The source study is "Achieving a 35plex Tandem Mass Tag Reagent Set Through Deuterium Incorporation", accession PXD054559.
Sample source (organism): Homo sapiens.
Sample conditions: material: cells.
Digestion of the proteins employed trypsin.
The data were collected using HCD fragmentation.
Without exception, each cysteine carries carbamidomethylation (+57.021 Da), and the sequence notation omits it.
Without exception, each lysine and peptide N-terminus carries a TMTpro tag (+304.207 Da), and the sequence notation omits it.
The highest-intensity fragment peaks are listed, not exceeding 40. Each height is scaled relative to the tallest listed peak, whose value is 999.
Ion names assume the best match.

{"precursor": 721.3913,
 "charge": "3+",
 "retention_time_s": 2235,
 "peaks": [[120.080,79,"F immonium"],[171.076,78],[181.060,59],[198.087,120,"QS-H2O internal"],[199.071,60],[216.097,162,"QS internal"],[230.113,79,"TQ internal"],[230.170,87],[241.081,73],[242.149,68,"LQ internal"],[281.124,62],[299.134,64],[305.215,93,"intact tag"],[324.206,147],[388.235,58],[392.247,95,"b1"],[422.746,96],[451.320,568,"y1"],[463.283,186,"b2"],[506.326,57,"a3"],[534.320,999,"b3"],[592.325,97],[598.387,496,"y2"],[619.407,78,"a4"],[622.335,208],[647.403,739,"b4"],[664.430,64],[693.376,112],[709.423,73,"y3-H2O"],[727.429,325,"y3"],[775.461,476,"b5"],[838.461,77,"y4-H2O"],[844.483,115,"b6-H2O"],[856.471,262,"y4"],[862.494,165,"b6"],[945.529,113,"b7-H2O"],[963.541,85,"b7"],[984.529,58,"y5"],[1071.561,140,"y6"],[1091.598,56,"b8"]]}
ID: SAALQSTQSQEEFK [confident]
Monoisotopic mass: 2161.1512 Da | Error: +0.4 ppm | Intensity explained: 82% | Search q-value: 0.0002 | Observed mass: 2161.152 Da